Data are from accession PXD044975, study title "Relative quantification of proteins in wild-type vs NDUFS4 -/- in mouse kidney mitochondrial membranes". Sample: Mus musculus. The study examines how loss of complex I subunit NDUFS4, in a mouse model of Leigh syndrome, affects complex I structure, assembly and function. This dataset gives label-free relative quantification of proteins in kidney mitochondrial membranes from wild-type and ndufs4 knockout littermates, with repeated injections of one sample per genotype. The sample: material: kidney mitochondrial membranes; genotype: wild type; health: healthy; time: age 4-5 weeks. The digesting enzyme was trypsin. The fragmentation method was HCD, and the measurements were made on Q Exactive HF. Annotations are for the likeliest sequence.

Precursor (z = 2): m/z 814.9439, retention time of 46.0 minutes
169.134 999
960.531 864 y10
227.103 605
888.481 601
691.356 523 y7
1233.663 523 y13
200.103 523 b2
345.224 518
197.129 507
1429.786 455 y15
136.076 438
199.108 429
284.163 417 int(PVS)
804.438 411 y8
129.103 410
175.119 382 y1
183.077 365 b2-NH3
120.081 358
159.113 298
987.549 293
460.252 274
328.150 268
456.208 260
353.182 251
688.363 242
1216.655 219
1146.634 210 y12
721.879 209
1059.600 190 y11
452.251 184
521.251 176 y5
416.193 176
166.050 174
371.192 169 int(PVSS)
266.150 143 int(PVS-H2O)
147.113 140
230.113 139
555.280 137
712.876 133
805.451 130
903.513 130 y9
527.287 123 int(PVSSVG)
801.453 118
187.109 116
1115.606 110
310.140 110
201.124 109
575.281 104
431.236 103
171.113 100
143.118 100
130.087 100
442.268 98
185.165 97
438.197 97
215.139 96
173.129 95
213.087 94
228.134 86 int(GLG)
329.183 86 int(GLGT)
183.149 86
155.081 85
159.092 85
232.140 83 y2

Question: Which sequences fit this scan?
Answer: AQPVSSVGVLGLGTMGR
Est. probability: 0.99

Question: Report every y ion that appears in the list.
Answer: y1, y2, y5, y7, y8, y9, y10, y11, y12, y13 and y15.